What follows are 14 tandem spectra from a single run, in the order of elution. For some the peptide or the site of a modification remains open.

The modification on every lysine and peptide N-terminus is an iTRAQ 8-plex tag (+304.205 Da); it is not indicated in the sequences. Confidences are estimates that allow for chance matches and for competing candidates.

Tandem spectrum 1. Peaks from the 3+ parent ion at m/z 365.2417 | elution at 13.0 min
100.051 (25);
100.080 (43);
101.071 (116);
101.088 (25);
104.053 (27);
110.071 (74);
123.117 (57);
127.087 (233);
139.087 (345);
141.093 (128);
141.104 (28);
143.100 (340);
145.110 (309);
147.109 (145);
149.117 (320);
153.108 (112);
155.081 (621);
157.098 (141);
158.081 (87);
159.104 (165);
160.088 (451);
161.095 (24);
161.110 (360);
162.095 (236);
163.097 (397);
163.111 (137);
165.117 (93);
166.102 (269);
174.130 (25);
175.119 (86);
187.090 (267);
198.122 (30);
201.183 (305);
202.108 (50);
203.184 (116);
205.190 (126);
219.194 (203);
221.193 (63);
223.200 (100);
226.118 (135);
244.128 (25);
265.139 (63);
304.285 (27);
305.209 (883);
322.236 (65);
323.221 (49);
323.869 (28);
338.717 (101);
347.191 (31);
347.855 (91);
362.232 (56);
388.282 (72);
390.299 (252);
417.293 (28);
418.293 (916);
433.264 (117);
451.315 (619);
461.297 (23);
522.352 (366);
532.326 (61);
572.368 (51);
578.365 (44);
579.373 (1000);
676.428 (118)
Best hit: no confident match

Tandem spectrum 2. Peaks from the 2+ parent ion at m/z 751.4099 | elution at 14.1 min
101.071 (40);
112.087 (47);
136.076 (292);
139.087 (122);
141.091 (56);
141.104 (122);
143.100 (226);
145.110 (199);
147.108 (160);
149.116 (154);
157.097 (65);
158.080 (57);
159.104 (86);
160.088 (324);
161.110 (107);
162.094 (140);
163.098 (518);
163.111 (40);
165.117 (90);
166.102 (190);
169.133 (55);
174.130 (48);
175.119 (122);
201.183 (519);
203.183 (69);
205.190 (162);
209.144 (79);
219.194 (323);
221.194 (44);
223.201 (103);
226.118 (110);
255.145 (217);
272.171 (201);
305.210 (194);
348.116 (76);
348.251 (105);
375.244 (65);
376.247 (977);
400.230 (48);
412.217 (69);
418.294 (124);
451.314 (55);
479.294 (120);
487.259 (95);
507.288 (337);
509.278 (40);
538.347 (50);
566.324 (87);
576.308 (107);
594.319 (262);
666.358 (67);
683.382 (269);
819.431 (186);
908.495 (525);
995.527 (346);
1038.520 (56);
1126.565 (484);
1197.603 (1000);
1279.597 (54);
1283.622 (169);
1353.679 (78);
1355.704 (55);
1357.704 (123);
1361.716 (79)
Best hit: AMSPQPVSQPR
Probability: 0.99
Mass error: +1.8 ppm
Matched intensity: 43%
Cleavages seen: 8 of 10
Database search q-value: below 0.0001
Peak annotations: 101.071 imm Q, 112.087 imm R-NH3, 175.119 y(1), 255.145 y(2)-NH3, 272.171 y(2), 305.210 cleaved tag, 348.251 a(1), 376.247 b(1), 400.230 y(3), 412.217 int(QPVS), 479.294 a(2), 487.259 y(4), 507.288 b(2), 566.324 a(3), 576.308 b(3)-H2O, 594.319 b(3), 666.358 y(6)-NH3, 683.382 y(6), 819.431 b(5), 908.495 y(8), 995.527 y(9), 1126.565 y(10)

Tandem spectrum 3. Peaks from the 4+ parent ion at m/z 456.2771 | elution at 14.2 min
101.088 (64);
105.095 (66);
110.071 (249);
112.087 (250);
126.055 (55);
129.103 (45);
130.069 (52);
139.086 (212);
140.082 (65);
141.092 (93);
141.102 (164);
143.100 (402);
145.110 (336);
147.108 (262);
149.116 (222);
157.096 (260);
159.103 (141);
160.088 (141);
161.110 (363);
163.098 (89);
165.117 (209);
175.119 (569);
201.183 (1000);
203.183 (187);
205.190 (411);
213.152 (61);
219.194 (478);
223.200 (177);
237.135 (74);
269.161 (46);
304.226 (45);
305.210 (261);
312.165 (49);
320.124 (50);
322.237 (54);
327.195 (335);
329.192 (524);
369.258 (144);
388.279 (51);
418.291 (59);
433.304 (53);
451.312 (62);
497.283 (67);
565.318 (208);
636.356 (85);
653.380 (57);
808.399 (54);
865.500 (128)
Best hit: KIFGDAPRPGR
Probability: 0.80
Peak annotations: 112.087 imm R-NH3, 175.119 y(1), 305.210 cleaved tag, 312.165 y(3)-NH3, 320.124 int(FGD), 327.195 y(6)++, 329.192 y(3), 369.258 b(1)++, 565.318 y(5)-NH3, 636.356 y(6)-NH3, 653.380 y(6), 808.399 y(8)-NH3

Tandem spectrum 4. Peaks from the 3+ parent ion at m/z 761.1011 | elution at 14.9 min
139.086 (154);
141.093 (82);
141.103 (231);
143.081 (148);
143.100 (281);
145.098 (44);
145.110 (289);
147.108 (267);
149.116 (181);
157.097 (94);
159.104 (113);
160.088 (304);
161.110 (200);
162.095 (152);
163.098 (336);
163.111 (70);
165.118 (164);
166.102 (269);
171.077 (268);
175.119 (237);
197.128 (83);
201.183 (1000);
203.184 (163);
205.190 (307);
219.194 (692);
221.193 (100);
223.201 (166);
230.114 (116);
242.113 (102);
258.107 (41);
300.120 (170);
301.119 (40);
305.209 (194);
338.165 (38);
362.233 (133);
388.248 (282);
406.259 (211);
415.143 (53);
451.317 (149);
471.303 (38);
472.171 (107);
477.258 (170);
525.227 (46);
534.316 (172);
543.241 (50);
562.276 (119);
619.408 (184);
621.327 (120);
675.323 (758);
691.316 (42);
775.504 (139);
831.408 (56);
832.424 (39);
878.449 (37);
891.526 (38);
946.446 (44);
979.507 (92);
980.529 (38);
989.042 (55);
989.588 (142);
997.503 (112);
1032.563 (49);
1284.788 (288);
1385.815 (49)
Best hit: unidentified

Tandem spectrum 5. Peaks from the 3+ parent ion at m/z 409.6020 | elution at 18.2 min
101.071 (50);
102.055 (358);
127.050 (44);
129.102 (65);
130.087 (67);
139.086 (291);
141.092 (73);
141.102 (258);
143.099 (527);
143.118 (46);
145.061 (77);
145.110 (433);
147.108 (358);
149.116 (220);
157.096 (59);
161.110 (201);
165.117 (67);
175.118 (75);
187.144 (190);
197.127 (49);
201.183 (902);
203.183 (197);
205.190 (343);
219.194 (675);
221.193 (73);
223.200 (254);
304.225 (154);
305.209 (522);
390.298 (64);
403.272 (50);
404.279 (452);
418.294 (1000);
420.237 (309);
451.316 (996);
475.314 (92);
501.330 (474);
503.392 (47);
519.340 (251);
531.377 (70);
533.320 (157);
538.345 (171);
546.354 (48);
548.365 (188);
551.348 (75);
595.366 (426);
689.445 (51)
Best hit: not identified

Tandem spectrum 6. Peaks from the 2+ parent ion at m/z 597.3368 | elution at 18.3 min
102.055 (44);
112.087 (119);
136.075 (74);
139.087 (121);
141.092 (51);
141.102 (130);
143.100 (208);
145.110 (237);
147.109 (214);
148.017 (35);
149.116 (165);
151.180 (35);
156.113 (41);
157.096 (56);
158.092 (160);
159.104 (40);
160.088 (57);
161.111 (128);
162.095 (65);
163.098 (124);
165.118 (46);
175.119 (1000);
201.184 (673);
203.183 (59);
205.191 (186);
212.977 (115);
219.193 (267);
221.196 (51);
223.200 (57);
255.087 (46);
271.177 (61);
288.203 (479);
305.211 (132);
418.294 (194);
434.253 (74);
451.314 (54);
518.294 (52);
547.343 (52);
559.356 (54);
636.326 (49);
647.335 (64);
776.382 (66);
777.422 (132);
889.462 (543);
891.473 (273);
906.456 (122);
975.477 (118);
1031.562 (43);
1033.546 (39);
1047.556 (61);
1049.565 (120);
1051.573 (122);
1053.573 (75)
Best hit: LEETELR
Probability: 0.85
Mass error: -1.3 ppm
Matched intensity: 35%
Cleavages seen: 6 of 6
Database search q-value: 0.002
Peak annotations: 102.055 imm E, 112.087 imm R-NH3, 158.092 y(1)-NH3, 175.119 y(1), 271.177 y(2)-NH3, 288.203 y(2), 305.211 cleaved tag, 418.294 b(1), 518.294 y(4), 547.343 b(2), 647.335 y(5), 776.382 y(6), 777.422 b(4), 906.456 b(5)

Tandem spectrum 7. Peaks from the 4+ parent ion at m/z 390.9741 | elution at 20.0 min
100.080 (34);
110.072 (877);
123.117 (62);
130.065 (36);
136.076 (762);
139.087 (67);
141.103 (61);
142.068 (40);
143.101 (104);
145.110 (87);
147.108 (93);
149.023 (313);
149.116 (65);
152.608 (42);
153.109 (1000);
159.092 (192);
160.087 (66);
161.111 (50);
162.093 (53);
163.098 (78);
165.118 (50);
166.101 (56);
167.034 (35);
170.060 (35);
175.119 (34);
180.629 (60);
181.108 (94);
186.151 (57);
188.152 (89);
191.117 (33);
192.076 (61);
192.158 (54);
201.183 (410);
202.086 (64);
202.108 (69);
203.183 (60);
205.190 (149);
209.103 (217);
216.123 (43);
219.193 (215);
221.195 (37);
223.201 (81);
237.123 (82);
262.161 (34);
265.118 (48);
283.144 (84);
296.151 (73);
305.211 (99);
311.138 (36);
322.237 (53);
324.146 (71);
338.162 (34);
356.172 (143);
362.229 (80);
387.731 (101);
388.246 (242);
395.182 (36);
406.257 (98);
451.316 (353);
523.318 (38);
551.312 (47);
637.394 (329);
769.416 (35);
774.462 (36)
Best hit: TYFAHWK
Probability: 0.99
Mass error: -2.4 ppm
Matched intensity: 38%
Cleavages seen: 4 of 6
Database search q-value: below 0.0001
Peak annotations: 110.072 imm H, 136.076 imm Y, 159.092 imm W, 305.211 cleaved tag, 356.172 int(FAH), 387.731 y(3)++, 395.182 int(AHW), 406.257 b(1), 451.316 y(1), 551.312 b(2)-H2O, 637.394 y(2), 769.416 b(4)-H2O, 774.462 y(3)

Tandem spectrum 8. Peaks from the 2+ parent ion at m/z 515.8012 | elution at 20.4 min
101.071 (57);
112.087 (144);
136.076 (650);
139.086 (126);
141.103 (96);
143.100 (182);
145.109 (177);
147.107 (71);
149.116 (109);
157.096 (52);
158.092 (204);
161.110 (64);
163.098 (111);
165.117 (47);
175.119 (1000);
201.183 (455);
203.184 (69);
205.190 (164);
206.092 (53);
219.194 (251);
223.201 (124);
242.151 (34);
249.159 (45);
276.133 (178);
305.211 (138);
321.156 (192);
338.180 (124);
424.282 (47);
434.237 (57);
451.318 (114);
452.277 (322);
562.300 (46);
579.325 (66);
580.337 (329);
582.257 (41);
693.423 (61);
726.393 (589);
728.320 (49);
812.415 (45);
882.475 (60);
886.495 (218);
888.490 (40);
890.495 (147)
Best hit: not identified

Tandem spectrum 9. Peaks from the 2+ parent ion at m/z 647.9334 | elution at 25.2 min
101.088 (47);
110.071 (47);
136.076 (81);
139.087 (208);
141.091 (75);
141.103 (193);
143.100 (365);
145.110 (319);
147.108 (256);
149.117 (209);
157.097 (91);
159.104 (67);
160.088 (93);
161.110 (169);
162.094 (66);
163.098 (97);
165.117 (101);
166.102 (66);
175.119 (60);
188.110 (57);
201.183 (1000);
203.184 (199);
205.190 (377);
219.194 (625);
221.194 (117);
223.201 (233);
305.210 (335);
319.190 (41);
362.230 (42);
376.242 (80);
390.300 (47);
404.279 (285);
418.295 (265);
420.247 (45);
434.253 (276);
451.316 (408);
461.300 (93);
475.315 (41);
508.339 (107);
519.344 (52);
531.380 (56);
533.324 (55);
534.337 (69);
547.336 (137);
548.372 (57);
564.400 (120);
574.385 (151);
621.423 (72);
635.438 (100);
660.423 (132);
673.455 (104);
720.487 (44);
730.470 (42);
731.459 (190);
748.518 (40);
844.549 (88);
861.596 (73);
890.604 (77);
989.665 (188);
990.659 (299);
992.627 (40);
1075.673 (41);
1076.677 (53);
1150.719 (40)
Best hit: unassigned

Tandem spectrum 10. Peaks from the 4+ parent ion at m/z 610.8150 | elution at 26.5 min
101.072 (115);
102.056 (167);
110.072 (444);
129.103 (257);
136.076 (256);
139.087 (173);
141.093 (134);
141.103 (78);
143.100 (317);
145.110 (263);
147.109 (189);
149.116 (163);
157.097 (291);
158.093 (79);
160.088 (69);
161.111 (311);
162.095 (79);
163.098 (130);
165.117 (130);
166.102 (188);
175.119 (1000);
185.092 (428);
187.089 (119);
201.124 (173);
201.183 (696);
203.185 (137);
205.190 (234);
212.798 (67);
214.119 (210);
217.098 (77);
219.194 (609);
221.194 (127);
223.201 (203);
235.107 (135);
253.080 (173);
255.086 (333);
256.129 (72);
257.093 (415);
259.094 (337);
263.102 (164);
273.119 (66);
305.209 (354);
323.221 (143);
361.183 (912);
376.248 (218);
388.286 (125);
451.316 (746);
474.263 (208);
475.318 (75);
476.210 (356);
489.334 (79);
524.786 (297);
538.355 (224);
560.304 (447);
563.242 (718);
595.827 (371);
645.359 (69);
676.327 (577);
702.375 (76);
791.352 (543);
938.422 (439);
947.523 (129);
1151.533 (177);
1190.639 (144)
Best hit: RGTGGVDTAAVGGVFDISNADR as its M+1 isotope
Probability: 0.75
Peak annotations: 158.093 y(1)-NH3, 175.119 y(1), 214.119 int(GGV), 273.119 y(2)-NH3, 305.209 cleaved tag, 361.183 y(3), 474.263 b(7)++, 524.786 b(8)++, 560.304 b(9)++, 595.827 b(10)++, 645.359 b(11)++, 702.375 b(13)++, 947.523 b(7), 1190.639 b(10)

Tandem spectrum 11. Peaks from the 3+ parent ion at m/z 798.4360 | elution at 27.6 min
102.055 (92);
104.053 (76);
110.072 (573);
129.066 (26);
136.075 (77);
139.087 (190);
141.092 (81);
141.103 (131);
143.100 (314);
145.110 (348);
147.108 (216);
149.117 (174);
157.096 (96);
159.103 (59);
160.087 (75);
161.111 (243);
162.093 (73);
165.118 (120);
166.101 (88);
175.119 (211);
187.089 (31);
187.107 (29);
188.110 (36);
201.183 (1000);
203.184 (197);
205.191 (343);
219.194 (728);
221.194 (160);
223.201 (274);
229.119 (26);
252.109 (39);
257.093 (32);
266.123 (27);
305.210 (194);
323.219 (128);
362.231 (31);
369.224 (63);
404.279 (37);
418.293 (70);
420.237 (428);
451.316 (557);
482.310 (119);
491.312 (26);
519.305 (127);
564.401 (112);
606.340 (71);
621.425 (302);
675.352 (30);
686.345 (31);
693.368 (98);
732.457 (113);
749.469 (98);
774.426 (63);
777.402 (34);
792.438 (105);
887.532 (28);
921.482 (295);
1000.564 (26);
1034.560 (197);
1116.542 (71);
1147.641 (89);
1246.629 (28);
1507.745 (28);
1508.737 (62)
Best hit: none found
A peptide near this m/z would explain some peaks: DVSSVELLMNNHQGIK, 3+, precursor 798.10. Ions: 451.316 y(1), 519.305 b(2), 564.401 y(2), 606.340 b(3), 621.425 y(3), 693.368 b(4), 792.438 b(5), 921.482 b(6)

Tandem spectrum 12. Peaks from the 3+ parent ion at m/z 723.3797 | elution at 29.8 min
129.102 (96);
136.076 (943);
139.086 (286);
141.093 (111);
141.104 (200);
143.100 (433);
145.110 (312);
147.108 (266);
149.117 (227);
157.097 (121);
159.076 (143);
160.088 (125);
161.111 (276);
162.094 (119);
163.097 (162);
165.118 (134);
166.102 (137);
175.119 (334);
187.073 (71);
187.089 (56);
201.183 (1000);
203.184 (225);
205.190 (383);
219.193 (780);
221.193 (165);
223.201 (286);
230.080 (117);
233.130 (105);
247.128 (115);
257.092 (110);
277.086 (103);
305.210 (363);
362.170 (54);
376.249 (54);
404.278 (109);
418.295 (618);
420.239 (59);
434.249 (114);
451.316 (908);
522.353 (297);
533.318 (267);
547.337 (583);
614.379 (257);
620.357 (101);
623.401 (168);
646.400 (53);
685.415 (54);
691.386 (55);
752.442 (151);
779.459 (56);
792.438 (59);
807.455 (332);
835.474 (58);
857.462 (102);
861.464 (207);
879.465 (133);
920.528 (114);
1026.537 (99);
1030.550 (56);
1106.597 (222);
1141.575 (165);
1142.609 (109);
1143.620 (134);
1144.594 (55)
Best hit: IEPYIADYM[Oxidation]ETAK
Probability: 0.90
Mass error: -7.4 ppm
Matched intensity: 34%
Cleavages seen: 9 of 12
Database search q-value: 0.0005
Peak annotations: 136.076 imm Y, 305.210 cleaved tag, 418.295 b(1), 451.316 y(1), 522.353 y(2), 547.337 b(2), 623.401 y(3), 752.442 y(4), 779.459 a(4), 807.455 b(4), 835.474 y(5)-CH4SO, 920.528 b(5), 1106.597 b(7)

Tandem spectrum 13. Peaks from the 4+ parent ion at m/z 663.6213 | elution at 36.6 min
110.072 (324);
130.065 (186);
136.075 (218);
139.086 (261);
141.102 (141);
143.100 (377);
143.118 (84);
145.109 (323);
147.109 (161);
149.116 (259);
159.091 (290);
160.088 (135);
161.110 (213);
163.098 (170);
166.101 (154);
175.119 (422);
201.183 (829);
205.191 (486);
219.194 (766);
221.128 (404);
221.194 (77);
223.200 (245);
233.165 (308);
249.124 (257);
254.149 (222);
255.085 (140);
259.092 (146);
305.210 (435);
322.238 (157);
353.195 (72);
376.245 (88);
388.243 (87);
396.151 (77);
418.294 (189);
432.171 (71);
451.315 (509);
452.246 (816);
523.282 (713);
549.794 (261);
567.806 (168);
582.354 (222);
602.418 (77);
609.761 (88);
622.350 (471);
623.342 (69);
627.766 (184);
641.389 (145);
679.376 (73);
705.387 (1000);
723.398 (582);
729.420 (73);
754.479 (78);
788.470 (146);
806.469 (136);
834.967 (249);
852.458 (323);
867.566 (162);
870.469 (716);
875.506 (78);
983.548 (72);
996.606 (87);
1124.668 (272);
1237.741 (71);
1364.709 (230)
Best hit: no reliable match

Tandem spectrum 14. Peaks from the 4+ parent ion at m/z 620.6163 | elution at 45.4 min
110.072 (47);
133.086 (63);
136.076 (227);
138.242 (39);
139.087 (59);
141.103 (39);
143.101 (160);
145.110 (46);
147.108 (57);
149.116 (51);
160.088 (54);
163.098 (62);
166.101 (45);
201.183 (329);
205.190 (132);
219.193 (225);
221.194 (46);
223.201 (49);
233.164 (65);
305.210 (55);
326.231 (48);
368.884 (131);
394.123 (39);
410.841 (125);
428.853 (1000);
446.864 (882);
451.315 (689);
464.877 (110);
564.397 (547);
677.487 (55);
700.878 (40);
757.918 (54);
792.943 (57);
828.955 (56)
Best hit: ERPPNPIEYLAAFLLK
Probability: 0.75
Peak annotations: 136.076 imm Y, 451.315 y(1), 564.397 y(2), 677.487 y(3), 700.878 b(9)++, 792.943 b(11)++

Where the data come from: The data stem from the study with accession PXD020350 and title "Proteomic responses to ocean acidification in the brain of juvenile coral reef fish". The sample material stems from Acanthochromis polyacanthus. Whole brain proteins from AllPrep flow-through, acetone precipitated, urea lysis, trypsin digestion, Sep-Pak desalting, iTRAQ 8-plex labelling of pooled samples, SCX fractionation into 15 fractions, nanoLC-MS/MS on Q Exactive HF, positive mode, top-10 HCD, three technical replicates. Recorded for this sample: material: whole brain; time: juvenile, 5 weeks old; extract: protein, tryptic peptides, SCX fractionated; mixed channels: control and elevated CO2 (short-term, long-term, inter-generational) for sensitive and tolerant parental phenotypes. Digestion of the proteins employed trypsin. MS/MS acquired on Q Exactive HF.